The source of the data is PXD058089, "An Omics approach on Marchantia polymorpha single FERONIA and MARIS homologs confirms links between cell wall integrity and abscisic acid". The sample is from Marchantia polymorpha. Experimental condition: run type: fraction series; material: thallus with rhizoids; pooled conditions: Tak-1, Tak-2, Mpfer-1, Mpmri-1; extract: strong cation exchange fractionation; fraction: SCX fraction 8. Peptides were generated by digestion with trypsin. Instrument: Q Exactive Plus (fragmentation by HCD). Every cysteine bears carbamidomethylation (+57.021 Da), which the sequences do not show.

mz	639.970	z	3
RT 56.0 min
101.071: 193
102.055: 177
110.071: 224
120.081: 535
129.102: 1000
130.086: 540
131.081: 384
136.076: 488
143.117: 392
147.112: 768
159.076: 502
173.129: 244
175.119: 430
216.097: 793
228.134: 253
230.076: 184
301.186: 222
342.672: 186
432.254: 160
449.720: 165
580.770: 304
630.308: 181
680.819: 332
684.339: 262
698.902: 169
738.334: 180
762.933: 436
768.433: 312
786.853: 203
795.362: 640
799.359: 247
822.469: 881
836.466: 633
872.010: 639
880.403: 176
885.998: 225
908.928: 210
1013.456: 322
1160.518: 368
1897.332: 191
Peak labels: 175.119: y1; 432.254: y3; 684.339: y5; 342.672: y5^2; 799.359: y6; 449.720: y7^2; 1013.456: y8; 1160.518: y9; 580.770: y9^2; 630.308: y10^2; 680.819: y11^2; 738.334: y12^2; 795.362: y13^2; 880.403: y15^2; 908.928: y16^2; 159.076: b2; 216.097: b3; 786.853: y13-17^2; 131.081: a2; 228.134: int LN; 230.076: int ND; 102.055: immonium E; 110.071: immonium H; 120.081: immonium F
Top hit: TGGLNDTVFDVDHDKER [confident]
Monoisotopic mass: 1916.8864 Da
Bond coverage: 14 of 16
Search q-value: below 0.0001
From protein: starch synthase (AXG93_4085s1320, A0A176WHZ6)
Measured neutral mass: 1916.888 Da
Order taken from the database: H13-D14, K15-E16